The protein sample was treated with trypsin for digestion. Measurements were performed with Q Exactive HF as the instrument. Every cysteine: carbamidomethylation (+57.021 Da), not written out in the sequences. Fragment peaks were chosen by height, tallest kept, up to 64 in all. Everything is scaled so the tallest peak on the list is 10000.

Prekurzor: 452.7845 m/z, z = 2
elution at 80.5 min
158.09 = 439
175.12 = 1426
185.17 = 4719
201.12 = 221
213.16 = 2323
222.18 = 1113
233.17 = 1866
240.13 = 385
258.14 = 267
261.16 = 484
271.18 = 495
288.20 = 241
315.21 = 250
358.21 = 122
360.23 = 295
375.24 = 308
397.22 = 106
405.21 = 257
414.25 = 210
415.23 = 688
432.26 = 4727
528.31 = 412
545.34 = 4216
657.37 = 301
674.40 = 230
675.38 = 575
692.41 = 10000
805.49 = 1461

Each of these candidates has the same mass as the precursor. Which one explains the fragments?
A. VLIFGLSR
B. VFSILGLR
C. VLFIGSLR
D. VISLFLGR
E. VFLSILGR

Candidate C, VLFIGSLR. Matches among the b and y ions: 6 for A, 3 for B, 9 for C, 4 for D and 4 for E.

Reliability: 0.99
Annotation: 175.12: y1; 288.20: y2; 375.24: y3; 432.26: y4; 545.34: y5; 692.41: y6; 805.49: y7; 213.16: b2; 360.23: b3; 158.09: y1-17; 271.18: y2-17; 358.21: y3-17; 414.25: y4-18; 415.23: y4-17; 528.31: y5-17; 674.40: y6-18; 675.38: y6-17; 185.17: a2; 201.12: int SL; 233.17: int LF-28; 240.13: int IGS-18; 258.14: int IGS; 261.16: int LF; 405.21: int FIGS